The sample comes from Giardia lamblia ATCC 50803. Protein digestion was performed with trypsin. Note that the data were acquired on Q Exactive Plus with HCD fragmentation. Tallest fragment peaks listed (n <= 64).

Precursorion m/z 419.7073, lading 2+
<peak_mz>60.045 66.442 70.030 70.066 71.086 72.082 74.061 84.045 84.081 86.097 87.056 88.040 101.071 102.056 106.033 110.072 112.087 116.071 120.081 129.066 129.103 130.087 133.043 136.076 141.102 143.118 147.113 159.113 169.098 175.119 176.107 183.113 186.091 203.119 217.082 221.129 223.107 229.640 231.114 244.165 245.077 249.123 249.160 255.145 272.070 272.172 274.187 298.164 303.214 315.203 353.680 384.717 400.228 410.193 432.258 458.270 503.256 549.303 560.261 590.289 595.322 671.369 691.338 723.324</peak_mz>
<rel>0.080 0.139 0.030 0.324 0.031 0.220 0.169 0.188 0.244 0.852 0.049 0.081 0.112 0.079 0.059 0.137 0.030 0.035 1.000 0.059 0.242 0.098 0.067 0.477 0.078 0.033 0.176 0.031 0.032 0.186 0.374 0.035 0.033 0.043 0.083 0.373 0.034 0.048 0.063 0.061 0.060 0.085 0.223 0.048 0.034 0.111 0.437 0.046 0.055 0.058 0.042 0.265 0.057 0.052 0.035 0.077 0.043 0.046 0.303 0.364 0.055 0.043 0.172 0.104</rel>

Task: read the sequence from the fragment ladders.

Since the precursor at m/z 419.7073 has charge 2+, its neutral mass is 837.400 Da.

Stepping through the y ions from the C-terminus, beginning from water plus a proton (19.018):
y1 175.119: +156.101 = R
y2 274.187: +99.068 = V
y4 503.256: +229.069 = a mass that would fit D + N
y5 590.289: +87.033 = S
y6 691.338: +101.049 = T
Going from the last y ion to the whole peptide (MH+): 147.07 = F

So far the sequence reads FTS[229.069 Da]VR, with masses in place of the unread parts.

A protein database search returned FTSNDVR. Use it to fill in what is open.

229.069: ND, 229.070 by calculation
Calculated mass 837.398 Da; observed 837.400 Da.

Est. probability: 0.99
Peaks accounted for:
  120.081 immonium F
  274.187 y2
  221.129 a2
  590.289 y5
  72.082 immonium V
  175.119 y1
  691.338 y6
  74.061 immonium T
  249.123 b2
  88.040 immonium D
  60.045 immonium S
  231.114 b2-H2O
  87.056 immonium N
  503.256 y4
  112.087 immonium R-NH3